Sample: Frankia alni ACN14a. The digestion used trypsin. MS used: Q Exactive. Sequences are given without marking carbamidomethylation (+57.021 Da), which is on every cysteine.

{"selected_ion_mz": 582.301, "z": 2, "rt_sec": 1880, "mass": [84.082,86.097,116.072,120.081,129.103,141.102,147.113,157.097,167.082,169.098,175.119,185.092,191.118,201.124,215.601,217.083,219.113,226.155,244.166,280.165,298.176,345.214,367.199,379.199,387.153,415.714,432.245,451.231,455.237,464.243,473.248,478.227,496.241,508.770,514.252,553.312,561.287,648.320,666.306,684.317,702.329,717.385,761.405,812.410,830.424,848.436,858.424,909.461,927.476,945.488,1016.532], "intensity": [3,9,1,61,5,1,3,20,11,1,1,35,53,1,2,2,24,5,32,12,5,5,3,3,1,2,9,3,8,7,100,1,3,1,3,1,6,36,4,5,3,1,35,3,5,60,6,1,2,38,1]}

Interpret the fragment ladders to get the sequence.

The neutral mass of the precursor (m/z 582.301, 2+) is 1162.587 Da.

y ions: C-terminus first, starting mass water plus a proton (19.018):
y1 147.113: +128.095 = K
y2 244.166: +97.053 = P
y3 345.214: +101.048 = T
y4 432.245: +87.031 = S
y5 561.287: +129.042 = E
y6 648.320: +87.033 = S
y7 761.405: +113.085 = L/I
y8 848.436: +87.031 = S
y9 945.488: +97.052 = P
y10 1016.532: +71.044 = A
From the last y ion up to MH+: 147.06 = F

For the matched peptide, FAPSLSESTPK, the calculated mass is 1162.587 Da. The ladders do not distinguish L from I.

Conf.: 0.99
Labelled peaks:
147.113 y1
244.166 y2
345.214 y3
432.245 y4
561.287 y5
648.320 y6
761.405 y7
848.436 y8
945.488 y9
473.248 y9²⁺
1016.532 y10
508.770 y10²⁺
219.113 b2
129.103 y1-H2O
226.155 y2-H2O
830.424 y8-H2O
415.714 y8-H2O²⁺
927.476 y9-H2O
464.243 y9-H2O²⁺
191.118 a2
141.102 internal AP-CO
157.097 internal PS-CO
167.082 internal PS-H2O
169.098 internal AP
185.092 internal PS
201.124 internal SL
217.083 internal SE
280.165 internal PSL-H2O
298.176 internal PSL
514.252 internal PSLSE
84.082 immonium K-NH3
86.097 immonium L/I
120.081 immonium F